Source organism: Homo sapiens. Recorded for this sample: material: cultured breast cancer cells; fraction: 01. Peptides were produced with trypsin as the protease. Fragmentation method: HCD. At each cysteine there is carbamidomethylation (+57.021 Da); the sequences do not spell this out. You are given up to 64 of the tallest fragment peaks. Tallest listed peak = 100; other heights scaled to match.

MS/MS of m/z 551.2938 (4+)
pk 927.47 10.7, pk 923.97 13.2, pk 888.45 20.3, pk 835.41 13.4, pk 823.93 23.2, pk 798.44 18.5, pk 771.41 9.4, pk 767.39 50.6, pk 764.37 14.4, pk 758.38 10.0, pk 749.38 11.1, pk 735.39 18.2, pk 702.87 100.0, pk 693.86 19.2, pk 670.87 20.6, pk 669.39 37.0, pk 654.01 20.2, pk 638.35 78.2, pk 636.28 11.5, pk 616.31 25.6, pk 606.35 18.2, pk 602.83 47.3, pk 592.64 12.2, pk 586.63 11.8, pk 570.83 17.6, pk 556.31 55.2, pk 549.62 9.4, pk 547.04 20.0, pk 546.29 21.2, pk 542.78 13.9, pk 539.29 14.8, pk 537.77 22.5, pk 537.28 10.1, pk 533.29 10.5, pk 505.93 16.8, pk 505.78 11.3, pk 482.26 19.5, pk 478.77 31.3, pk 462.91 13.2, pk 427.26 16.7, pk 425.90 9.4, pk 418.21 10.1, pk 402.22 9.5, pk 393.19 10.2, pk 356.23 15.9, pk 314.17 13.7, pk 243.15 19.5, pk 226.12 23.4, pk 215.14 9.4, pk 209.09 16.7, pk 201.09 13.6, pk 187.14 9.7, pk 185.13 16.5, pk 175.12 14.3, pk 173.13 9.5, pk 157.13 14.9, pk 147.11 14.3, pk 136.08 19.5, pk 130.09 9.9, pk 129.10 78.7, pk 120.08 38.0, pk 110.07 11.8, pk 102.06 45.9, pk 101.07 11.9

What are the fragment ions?
y1 +R = 175.12, y3 +M(+15.99)A = 393.19, y5 +QD = 636.28, y6 +K = 764.37, y7 +A = 835.41, y7++ = 418.21, y8++ +K = 482.26, y9++ +Q = 546.29, y10++ +L = 602.83, y10+++ = 402.22, y11++ +A = 638.35, y11+++ = 425.90, y12++ +E = 702.87, y13++ +E = 767.39, y14++ +L = 823.93, y14+++ = 549.62, y15++ +E = 888.45, y15+++ = 592.64, y16++ +A = 923.97, y16+++ = 616.31, y17+++ +L = 654.01, b2 +NK = 243.15, b3 +L = 356.23, b4 +A = 427.26, b5 +E = 556.31, b6 +L = 669.39, b7 +E = 798.44, b8 +E = 927.47, y7-CH4SO = 771.41, y9-H2O++ = 537.28, y9-NH3++ = 537.77, y10-CH4SO++ = 570.83, y12-CH4SO++ = 670.87, y12-H2O++ = 693.86, y13-CH4SO++ = 735.39, y13-H2O++ = 758.38, b2-NH3 = 226.12, precursor-NH3++++ = 547.04, int LA-CO = 157.13, int LA = 185.13, int AE = 201.09, int LAE = 314.17, imm(Q) = 101.07, imm(E) = 102.06

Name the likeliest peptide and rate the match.
NKLAELEEALQKAKQDM(+15.99)AR, 99%

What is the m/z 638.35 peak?
Identity of m/z 638.35: y11++ - the last 11 residues (ALQKAKQDMAR), charge 2+.

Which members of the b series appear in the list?
b2, b3, b4, b5, b6, b7 and b8.

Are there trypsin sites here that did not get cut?
3 missed: after K2, K12 and K14.

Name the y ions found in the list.
y1, y3, y5, y6, y7, y8, y9, y10, y11, y12, y13, y14, y15, y16 and y17.